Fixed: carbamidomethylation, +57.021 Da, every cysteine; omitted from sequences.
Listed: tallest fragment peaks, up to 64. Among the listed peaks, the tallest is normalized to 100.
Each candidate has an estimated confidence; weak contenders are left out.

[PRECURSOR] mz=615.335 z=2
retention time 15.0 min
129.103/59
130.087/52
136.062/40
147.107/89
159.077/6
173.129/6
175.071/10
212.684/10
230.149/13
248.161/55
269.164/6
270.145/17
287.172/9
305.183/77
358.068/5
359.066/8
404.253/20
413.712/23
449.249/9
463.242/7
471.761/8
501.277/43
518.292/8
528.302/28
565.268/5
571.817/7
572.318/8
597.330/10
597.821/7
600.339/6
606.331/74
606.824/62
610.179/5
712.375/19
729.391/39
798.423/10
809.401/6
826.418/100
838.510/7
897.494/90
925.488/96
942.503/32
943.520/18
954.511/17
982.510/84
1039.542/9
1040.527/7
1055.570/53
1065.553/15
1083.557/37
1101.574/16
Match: SSIGRPNNVGTK
Probability correct: 0.99
Close rivals: none found
Chemical formula: C50H88N18O18 | Calculated monoisotopic mass: 1228.6524 Da | Cleavages seen: 9 of 11 | From protein: NADH-quinone oxidoreductase subunit F (nuoF, Q57DU6) | Specificity: one end was not made by the enzyme | Order not shown by the fragments: G4-R5, P6-N7
Identified fragments: y2+ 248.161, y3+ 305.183, y4+ 404.253, y5+ 518.292, y7+ 729.391, y9+ 942.503, y9++ 471.761, y10++ 528.302, y11++ 571.817, b2+ 175.071, b5+ 501.277, b7+ 712.375, b8+ 826.418, b8++ 413.712, b9+ 925.488, b9++ 463.242, b10+ 982.510, b11+ 1083.557, y1-H2O+ 129.103, y1-NH3+ 130.087, y2-H2O+ 230.149, y3-H2O+ 287.172, b3-H2O+ 270.145, b8-NH3+ 809.401, b11-H2O+ 1065.553, a8+ 798.423, a9+ 897.494, a10+ 954.511, prec-H2O++ 606.331, prec-NH3++ 606.824, internal GT 159.077, y11++ isotope 572.318

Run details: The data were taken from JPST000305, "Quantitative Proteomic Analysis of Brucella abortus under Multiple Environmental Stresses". Biological source: Brucella abortus. The peptides result from digestion with trypsin. The data come from Q Exactive.